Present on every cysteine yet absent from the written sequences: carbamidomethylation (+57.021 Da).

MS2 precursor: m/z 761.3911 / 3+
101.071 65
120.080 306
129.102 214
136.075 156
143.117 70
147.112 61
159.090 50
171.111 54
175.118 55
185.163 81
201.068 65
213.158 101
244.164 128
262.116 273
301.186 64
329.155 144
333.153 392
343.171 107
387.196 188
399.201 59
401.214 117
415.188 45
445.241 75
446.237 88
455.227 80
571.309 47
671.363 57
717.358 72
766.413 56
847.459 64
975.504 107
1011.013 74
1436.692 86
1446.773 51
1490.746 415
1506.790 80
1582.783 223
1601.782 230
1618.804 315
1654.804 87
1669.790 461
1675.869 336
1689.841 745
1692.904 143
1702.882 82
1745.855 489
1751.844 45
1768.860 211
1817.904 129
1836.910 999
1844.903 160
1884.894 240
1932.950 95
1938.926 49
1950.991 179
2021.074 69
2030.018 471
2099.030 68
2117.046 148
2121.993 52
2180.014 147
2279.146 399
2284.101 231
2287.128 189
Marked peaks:
147.112 y1 +K
244.164 y2 +P
571.309 y6
1490.746 y15
1618.804 y16 +Q
1689.841 y17 +A
1836.910 y18 +F
975.504 y19++ +L
1011.013 y20++ +A
262.116 b2 +FN
333.153 b3 +A
446.237 b4 +L
129.102 y1-H2O
1601.782 y16-NH3
1932.950 y19-NH3
2117.046 y21-H2O
143.117 internal VA-CO
171.111 internal VA
101.071 imm(Q)
120.080 imm(F)
136.075 imm(Y)
ID: FNALFAQGNYSEAAKVAANAPK [90%]
Mods: none
Share of listed intensity explained: 45%
Cleavages seen: 9 of 21
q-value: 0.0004
Neutral mass: 2281.151 Da

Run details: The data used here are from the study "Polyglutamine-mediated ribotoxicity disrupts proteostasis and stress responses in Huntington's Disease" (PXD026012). Organisms in this study: Homo sapiens and Mus musculus. Experimental condition: method: HCD, Orbitrap MS/MS peak list (MaxQuant). Digestion was done with trypsin. Fragments with a clear isotope pattern were recalculated as singly charged ions.